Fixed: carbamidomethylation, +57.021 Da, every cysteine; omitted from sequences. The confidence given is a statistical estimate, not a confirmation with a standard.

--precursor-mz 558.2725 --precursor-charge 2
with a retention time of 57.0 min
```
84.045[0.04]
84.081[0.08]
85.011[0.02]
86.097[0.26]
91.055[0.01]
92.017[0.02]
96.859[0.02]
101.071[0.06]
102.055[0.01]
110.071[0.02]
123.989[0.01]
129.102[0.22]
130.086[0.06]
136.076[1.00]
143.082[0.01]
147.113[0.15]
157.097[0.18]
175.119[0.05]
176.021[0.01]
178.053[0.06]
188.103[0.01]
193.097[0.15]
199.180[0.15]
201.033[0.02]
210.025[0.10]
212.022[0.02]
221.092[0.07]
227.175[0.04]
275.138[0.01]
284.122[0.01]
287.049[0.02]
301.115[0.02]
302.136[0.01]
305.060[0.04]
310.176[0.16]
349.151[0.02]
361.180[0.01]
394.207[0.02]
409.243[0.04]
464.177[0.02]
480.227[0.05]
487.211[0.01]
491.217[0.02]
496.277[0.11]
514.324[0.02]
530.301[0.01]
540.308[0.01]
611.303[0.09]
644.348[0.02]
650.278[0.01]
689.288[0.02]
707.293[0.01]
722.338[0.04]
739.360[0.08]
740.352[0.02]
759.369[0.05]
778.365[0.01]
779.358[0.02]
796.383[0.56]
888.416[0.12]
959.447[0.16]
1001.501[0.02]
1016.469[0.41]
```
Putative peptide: VGYGQDSVYK (0.99)
Mods: none | Elemental formula: C50H74N12O17 | Theoretical neutral mass: 1114.5295 Da | Explained intensity: 76% | Backbone bonds with an ion: 9 of 9 | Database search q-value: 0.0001 | Residues the ladder does not order: none
Fragment matches: 84.045 = imm(Q-NH3); 84.081 = imm(K-NH3); 101.071 = imm(Q); 129.102 = a2; 130.086 = y1-NH3; 136.076 = imm(Y); 147.113 = y1; 157.097 = b2; 193.097 = internal GY-CO; 221.092 = internal GY; 284.122 = internal DSV-H2O; 301.115 = internal GQD; 302.136 = internal DSV; 310.176 = y2; 349.151 = internal YGQ; 361.180 = y6-H2O 2+; 409.243 = y3; 464.177 = internal YGQD; 480.227 = y8 2+; 496.277 = y4; 611.303 = y5; 689.288 = b7-H2O; 707.293 = b7; 722.338 = y6-NH3; 739.360 = y6; 778.365 = y7-H2O; 779.358 = y7-NH3; 796.383 = y7; 959.447 = y8; 1016.469 = y9

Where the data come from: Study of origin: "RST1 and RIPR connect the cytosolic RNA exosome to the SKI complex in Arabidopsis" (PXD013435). Species sampled: Arabidopsis thaliana. Flower buds lysed in Tris/NaCl/Triton buffer; anti-GFP (or anti-HA control) magnetic microbead IP on MACS columns; on-bead elution, trypsin digestion; nanoLC-MS/MS on EASY-nLC 1000 with Q Exactive Plus. Sample conditions: strain: Col-0; material: flower buds. Proteins were proteolysed with trypsin.